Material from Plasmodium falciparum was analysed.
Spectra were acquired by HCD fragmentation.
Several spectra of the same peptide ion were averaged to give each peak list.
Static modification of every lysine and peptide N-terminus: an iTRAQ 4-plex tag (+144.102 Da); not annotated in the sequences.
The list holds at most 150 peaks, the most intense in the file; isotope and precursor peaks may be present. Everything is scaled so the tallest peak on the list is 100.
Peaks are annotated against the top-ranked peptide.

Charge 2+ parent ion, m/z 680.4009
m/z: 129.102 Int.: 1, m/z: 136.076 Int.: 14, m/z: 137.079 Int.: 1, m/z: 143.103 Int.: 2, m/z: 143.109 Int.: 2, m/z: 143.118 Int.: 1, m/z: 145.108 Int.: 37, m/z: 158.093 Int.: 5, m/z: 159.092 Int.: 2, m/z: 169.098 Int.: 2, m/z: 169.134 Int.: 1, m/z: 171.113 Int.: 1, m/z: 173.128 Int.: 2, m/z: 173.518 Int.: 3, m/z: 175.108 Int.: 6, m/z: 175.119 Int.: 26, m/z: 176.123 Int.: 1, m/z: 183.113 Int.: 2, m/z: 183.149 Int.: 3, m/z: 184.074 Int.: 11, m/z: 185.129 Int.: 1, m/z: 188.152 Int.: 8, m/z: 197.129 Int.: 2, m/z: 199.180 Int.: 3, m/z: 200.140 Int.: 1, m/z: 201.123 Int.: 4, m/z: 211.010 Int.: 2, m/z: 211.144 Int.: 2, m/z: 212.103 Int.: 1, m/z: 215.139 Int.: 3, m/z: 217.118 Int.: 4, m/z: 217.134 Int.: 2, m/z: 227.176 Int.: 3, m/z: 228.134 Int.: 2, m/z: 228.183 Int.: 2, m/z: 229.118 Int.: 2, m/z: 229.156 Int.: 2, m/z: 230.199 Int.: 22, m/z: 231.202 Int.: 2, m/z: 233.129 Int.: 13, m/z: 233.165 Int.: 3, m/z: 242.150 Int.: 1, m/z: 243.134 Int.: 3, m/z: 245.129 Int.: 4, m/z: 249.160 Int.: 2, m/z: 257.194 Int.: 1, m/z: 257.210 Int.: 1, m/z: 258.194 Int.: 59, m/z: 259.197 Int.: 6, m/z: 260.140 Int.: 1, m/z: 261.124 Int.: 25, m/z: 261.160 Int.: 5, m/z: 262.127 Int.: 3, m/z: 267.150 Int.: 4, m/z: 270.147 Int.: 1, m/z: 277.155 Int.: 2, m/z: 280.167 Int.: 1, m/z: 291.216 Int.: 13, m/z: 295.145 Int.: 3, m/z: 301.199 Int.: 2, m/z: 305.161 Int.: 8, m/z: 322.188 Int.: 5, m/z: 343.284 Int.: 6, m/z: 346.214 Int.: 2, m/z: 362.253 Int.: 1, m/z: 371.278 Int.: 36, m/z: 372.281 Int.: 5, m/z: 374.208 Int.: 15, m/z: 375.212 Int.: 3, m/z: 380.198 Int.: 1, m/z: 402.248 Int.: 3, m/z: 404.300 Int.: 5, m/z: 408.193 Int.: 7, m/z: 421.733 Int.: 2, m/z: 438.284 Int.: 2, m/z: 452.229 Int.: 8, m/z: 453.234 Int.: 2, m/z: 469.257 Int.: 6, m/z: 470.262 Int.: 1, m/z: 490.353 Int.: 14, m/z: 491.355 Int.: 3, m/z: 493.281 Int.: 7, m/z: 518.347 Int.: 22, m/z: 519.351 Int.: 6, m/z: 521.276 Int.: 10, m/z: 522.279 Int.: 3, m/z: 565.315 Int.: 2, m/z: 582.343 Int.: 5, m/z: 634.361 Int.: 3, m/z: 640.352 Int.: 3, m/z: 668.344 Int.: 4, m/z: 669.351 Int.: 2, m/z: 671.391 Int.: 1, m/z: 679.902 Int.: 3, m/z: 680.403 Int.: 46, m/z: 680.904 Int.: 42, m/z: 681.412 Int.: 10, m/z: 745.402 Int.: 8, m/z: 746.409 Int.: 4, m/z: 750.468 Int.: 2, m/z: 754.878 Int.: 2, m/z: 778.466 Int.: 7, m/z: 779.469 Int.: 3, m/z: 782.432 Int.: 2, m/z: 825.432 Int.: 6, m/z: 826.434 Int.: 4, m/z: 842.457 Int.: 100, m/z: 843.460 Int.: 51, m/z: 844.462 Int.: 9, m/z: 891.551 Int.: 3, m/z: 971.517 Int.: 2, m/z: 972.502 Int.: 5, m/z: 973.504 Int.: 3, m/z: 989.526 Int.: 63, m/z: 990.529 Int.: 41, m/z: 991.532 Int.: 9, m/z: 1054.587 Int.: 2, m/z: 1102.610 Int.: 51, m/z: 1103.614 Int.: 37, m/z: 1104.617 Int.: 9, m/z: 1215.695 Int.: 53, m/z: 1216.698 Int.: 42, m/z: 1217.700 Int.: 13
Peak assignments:
- 175.119: y1 +R
- 322.188: y2 +F
- 469.257: y3 +F
- 582.343: y4 +I
- 745.402: y5 +Y
- 842.457: y6 +P
- 421.733: y6++
- 989.526: y7 +F
- 1102.610: y8 +I
- 258.194: b1 +L
- 371.278: b2 +I
- 518.347: b3 +F
- 778.466: b5 +PY
- 891.551: b6 +I
- 158.093: y1-NH3
- 305.161: y2-NH3
- 452.229: y3-NH3
- 565.315: y4-NH3
- 825.432: y6-NH3
- 972.502: y7-NH3
- 230.199: a1
- 343.284: a2
- 490.353: a3
- 750.468: a5
- 671.391: parent-H2O++
- 680.403: parent++
- 217.134: internal FP-CO
- 233.129: internal PY-CO
- 233.165: internal IF-CO
- 245.129: internal FP
- 249.160: internal YI-CO
- 261.124: internal PY
- 261.160: internal IF
- 267.150: internal FF-CO
- 277.155: internal YI
- 295.145: internal FF
- 374.208: internal PYI
- 408.193: internal FPY
- 521.276: internal IFPY
- 668.344: internal PYIFF
- 136.076: Imm-Y
- 145.108: intact tag
- 137.079: Imm-Y isotope
- 176.123: y1 isotope
- 231.202: a1 isotope
- 259.197: b1 isotope
- 262.127: internal PY isotope
- 372.281: b2 isotope
- 375.212: internal PYI isotope
- 453.234: y3-NH3 isotope
- 470.262: y3 isotope
- 491.355: a3 isotope
- 519.351: b3 isotope
- 522.279: internal IFPY isotope
- 669.351: internal PYIFF isotope
- 680.904: parent++ isotope
- 681.412: parent++ 2nd isotope
- 746.409: y5 isotope
- 779.469: b5 isotope
- 826.434: y6-NH3 isotope
- 843.460: y6 isotope
- 844.462: y6 2nd isotope
- 973.504: y7-NH3 isotope
- 990.529: y7 isotope
- 991.532: y7 2nd isotope
- 1103.614: y8 isotope
- 1104.617: y8 2nd isotope
Plausible peptides:
1. LIFPYIFFR, high, 99%
Chemical formula: C69[13C]3H102N13[15N]O12; Theoretical neutral mass: 1358.7873 Da; Matched intensity: 79%; Cleavages seen: 8 of 8